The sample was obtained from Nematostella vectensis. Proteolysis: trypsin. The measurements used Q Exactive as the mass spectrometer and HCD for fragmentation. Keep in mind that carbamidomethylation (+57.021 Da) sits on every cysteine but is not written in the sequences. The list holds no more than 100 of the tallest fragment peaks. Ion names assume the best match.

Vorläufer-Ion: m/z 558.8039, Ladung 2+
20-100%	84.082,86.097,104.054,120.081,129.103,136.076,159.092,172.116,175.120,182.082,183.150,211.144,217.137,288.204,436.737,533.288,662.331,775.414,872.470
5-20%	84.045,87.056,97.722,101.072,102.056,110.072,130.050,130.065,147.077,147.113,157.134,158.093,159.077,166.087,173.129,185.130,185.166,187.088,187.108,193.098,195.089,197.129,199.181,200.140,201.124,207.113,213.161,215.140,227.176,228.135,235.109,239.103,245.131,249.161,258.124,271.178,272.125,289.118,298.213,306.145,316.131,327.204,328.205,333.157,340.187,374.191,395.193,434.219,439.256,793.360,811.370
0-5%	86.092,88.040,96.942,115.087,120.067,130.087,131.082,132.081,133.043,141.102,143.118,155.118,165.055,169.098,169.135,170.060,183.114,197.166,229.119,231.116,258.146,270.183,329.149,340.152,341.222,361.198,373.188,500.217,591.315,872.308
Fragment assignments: 175.120: y1 +R | 434.219: y3 +VC | 533.288: y4 +V | 662.331: y5 +E | 775.414: y6 +L | 872.470: y7 +P | 436.737: y7²⁺ | 245.131: b2 +MI | 158.093: y1-NH3 | 217.137: a2 | 340.187: int PLE | 439.256: int PLEV | 84.045: immonium E-H2O | 86.097: immonium L/I | 102.056: immonium E | 104.054: immonium M | 133.043: immonium C(cam)
Match: MIPLEVVCR
Confidence: very high, 99%
Other possibilities: none
Elemental formula: C48H85N13O13S2
Theoretical neutral mass: 1115.5831 Da
Mass error: +9.1 ppm
Bonds covered: 6 of 8
Organism: Nematostella vectensis
Termini: one end was not made by the enzyme
Order taken from the database: M1-I2, V7-C8